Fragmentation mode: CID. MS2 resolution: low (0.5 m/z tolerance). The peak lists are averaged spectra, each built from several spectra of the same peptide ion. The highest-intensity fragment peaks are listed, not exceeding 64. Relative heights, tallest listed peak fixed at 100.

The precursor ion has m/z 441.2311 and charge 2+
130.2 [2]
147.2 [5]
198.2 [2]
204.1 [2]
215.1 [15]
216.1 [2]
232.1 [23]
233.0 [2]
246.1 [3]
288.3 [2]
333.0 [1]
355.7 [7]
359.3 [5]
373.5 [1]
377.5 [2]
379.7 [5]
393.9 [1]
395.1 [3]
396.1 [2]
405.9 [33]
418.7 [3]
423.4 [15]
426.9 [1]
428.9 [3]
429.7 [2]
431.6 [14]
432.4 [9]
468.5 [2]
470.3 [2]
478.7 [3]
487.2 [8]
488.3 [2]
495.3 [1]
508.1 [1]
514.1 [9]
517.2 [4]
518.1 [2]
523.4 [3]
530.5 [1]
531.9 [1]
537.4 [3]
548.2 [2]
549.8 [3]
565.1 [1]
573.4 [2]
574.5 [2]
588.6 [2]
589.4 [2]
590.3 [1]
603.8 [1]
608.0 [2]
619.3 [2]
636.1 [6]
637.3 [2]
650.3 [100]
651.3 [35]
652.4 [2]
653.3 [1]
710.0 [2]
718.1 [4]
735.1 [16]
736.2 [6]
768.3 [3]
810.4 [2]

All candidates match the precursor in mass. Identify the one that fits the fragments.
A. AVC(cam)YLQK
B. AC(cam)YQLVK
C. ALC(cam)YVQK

B, sequence AC(cam)YQLVK.

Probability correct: 99%
What each peak is:
147.2  y1
204.1  a2
232.1  b2
246.1  y2
359.3  y3
395.1  b3
405.9  y6^2
487.2  y4
488.3  y4 isotope
619.3  b5-17
636.1  b5
650.3  y5
651.3  y5 isotope
718.1  b6-17
735.1  b6
736.2  b6 isotope
810.4  y6